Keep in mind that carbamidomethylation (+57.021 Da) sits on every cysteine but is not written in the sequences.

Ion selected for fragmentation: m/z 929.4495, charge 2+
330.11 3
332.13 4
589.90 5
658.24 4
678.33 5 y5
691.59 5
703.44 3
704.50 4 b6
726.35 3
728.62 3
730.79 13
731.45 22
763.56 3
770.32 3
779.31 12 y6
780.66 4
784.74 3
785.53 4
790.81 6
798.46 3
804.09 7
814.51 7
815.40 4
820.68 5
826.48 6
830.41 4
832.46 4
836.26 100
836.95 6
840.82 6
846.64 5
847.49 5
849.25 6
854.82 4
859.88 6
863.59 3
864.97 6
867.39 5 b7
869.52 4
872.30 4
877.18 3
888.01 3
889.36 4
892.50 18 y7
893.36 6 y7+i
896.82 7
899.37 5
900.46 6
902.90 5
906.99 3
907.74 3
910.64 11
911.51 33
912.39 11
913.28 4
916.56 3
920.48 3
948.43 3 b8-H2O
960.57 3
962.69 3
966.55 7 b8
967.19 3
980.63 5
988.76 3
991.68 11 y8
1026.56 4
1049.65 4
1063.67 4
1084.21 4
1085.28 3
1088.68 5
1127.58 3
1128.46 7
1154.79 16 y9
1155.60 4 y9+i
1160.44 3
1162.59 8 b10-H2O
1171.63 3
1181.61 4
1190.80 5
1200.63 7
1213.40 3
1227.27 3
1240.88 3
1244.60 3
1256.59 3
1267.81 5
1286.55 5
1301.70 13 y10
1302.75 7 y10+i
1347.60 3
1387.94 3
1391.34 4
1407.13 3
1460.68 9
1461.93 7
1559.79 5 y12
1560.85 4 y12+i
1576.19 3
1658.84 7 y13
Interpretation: AQVEEFYVITW[Dioxidation]ESPK
Match confidence: 85%
Cleavages seen: 8 of 14
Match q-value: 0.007
Neutral mass: 1856.884 Da
Residues the ladder does not order: A1-Q2, W11-K15

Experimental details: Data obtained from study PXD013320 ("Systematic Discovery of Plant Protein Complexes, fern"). Sampled organism(s): Ceratopteris richardii. Sample details: run type: fraction series; material: frond extract; extract: native extract, size exclusion chromatography. The enzyme used for digestion was trypsin. Mass spectrometer used: Orbitrap Fusion. The fragment scans are low resolution (about ±0.5 m/z).